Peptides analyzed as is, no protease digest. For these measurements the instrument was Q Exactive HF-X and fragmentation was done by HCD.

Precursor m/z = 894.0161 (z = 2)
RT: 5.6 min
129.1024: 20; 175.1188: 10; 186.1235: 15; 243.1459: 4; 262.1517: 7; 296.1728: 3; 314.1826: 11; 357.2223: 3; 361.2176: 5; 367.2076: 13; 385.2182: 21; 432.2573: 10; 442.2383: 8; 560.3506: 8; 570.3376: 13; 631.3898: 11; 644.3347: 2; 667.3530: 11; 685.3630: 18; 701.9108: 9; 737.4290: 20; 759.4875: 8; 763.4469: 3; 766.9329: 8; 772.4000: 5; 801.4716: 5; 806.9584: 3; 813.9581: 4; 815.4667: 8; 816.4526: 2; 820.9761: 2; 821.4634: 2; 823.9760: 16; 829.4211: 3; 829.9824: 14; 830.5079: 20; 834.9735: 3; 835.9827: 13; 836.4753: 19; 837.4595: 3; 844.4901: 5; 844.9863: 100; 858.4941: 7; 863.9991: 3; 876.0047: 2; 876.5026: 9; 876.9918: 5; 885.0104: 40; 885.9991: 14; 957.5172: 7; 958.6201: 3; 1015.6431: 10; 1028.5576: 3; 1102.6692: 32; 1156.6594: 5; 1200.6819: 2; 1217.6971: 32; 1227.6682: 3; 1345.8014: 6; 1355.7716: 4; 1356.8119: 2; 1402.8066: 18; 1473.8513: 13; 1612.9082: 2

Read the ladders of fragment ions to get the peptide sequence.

Given a precursor m/z of 894.0161 and a charge of 2+, the neutral mass equals 1786.018 Da.

From the C-terminus, the y series, with water plus one proton (19.018) as its origin:
y1 175.1188: +156.1010 = R
y2 262.1517: +87.0329 = S
y3 361.2176: +99.0659 = V
y4 432.2573: +71.0397 = A
y5 560.3506: +128.0933 = K
y6 631.3898: +71.0392 = A
y7 759.4875: +128.0977 = K
y8 830.5079: +71.0204 = A
y9 958.6201: +128.1122 = K
y10 1015.6431: +57.0230 = G
y11 1102.6692: +87.0261 = S
y12 1217.6971: +115.0279 = D
y13 1345.8014: +128.1043 = K
y14 1402.8066: +57.0052 = G
y15 1473.8513: +71.0447 = A
MH+ exceeds the last y ion by 313.17, corresponding to an unassigned stretch

The b-ion series, read from the N-terminus, with a start of 1.007 (one proton):
b(n) 314.1826: +313.1753 = an unassigned stretch
b(n) 385.2182: +71.0356 = A
b(n) 442.2383: +57.0201 = G
b(n) 570.3376: +128.0993 = K
b(n) 685.3630: +115.0254 = D
b(n) 772.4000: +87.0370 = S
b(n) 829.4211: +57.0211 = G
b(n) 957.5172: +128.0961 = K
b(n) 1028.5576: +71.0404 = A
b(n) 1156.6594: +128.1018 = K
b(n) 1355.7716: +199.1122 = possibly A + K, or A + Q
b(n) 1612.9082: +257.1366 = possibly E + K, or R + T
Delta mass, final b ion to full peptide (MH+ minus water): 156.11 = R

Putting the steps together: <gap 313.1753>AGKDSGKAKAKAVSR. This is not a full sequence.

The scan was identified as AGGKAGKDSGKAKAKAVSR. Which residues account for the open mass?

313.1753 = AGGK (calculated 313.175)
Its calculated mass is 1786.017 Da, and the precursor gives 1786.018.

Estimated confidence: 99%
Assigned peaks:
ion	m/z
y1	175.1188
y2	262.1517
y3	361.2176
y4	432.2573
y5	560.3506
y6	631.3898
y7	759.4875
y8	830.5079
y9	958.6201
y10	1015.6431
y11	1102.6692
y12	1217.6971
y13	1345.8014
y14	1402.8066
y14²⁺	701.9108
y15	1473.8513
y15²⁺	737.4290
y16²⁺	801.4716
y17²⁺	829.9824
y18²⁺	858.4941
b4	314.1826
b5	385.2182
b6	442.2383
b7	570.3376
b8	685.3630
b9	772.4000
b10	829.4211
b11	957.5172
b12	1028.5576
b13	1156.6594
b14	1227.6682
b15	1355.7716
b17²⁺	763.4469
b18	1612.9082
b18²⁺	806.9584
y12-NH3	1200.6819
y17-H2O²⁺	820.9761
y17-NH3²⁺	821.4634
b4-H2O	296.1728
b5-H2O	367.2076
b8-H2O	667.3530
a5	357.2223
prec-H2O²⁺	885.0104
GK internal	186.1235
GGK internal	243.1459